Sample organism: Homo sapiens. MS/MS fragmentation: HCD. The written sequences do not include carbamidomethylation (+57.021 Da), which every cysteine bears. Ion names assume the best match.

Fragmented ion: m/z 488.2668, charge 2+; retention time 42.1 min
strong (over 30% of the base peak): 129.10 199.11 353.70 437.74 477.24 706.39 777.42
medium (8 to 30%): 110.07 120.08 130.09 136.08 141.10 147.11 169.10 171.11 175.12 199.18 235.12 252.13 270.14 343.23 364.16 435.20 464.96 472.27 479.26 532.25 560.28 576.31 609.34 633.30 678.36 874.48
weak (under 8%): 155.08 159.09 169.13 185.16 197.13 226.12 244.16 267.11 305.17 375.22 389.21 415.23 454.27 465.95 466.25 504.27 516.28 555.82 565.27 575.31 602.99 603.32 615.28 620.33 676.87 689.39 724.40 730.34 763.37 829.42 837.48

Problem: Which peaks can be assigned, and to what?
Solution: {"147.11": "y1", "343.23": "y3", "472.27": "y4", "609.34": "y5", "305.17": "y5^2+", "706.39": "y6", "353.70": "y6^2+", "777.42": "y7", "389.21": "y7^2+", "874.48": "y8", "437.74": "y8^2+", "199.11": "b2", "270.14": "b3", "633.30": "b6", "730.34": "b7", "829.42": "b8", "129.10": "y1-H2O", "130.09": "y1-NH3", "454.27": "y4-H2O", "252.13": "b3-H2O", "615.28": "b6-H2O", "171.11": "a2", "479.26": "parent-H2O^2+", "141.10": "int PA-CO", "169.10": "int PA", "169.13": "int PV-CO", "197.13": "int PV", "235.12": "int PH", "267.11": "int HE", "364.16": "int PHE", "435.20": "int APHE", "532.25": "int PAPHE", "560.28": "int PHEPV", "110.07": "Imm-H"}

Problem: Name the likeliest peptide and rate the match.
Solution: TPAPHEPVK [0.99]

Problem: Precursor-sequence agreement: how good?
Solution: The deviation from the calculated m/z of 488.2665 is +0.5 ppm.

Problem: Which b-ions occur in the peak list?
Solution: b2, b3, b6, b7 and b8.